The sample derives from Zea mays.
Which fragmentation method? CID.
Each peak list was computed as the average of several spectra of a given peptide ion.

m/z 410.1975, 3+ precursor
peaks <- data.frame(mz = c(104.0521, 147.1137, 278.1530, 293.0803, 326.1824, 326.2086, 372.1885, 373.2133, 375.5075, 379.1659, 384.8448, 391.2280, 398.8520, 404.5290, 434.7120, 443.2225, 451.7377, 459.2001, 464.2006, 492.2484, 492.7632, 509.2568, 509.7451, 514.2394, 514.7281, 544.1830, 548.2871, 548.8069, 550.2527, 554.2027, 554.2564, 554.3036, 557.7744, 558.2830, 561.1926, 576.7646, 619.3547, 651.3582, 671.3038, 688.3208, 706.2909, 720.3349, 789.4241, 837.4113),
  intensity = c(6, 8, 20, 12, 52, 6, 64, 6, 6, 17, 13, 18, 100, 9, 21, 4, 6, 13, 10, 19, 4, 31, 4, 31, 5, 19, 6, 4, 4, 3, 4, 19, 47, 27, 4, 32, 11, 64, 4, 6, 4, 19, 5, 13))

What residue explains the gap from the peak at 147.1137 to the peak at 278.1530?
The match is methionine (M): gap 131.0393, residue mass 131.0405.

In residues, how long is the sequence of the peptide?
The peptide is 10 residues long.

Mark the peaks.
147.1137: y1+ +K
278.1530: y2+ +M
554.3036: y4+ +YL
651.3582: y5+ +P
326.1824: y5++
451.7377: y7++ +NH
557.7744: y9++ +PD
372.1885: y9+++
443.2225: y7-NH3++
404.5290: parent-NH3+++
104.0521: imm. M
558.2830: y9++ 13C

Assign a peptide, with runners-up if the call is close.
1) NPDNHPYLMK (confidence 0.99)